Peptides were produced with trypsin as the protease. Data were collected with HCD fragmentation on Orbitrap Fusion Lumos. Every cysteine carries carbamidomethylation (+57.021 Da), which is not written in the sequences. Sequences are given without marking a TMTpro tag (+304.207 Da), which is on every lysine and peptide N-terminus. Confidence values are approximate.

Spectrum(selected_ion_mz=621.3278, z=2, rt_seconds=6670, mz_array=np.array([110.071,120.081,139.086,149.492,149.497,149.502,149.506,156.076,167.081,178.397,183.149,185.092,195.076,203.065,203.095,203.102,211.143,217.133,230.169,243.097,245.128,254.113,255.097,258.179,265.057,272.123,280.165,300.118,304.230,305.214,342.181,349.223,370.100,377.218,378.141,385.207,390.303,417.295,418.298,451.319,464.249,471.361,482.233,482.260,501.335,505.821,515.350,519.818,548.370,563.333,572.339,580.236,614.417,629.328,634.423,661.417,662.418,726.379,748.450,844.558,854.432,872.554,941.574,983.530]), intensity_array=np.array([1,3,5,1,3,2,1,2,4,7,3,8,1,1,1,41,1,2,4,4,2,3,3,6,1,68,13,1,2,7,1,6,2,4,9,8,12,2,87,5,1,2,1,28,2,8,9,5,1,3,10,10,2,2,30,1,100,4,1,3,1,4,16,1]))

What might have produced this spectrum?
LPFPLS(+79.97)PS (confidence 99%)

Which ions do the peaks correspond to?
120.081	immonium F
183.149	PL-CO internal
185.092	y2-H2O
203.102	y2
211.143	PL internal
217.133	PF-CO internal
245.128	PF internal
265.057	S(+79.97)P internal
272.123	y3-H3PO4
305.214	tag ion
342.181	PFP internal
370.100	y3
378.141	PLS(+79.97) internal
385.207	y4-H3PO4
390.303	a1
418.298	b1
482.260	y5-H3PO4
515.350	b2
572.339	p-H3PO4 2+
580.236	y5
629.328	y6-H3PO4
634.423	a3
662.418	b3
726.379	y7-H3PO4
844.558	a5
872.554	b5
941.574	b6-H3PO4

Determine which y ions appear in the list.
y2, y3 and y5.

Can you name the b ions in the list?
b1, b2, b3 and b5.

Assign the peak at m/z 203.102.
The annotation at m/z 203.102 is y2, which stands for the last 2 residues (PS), charge 1+.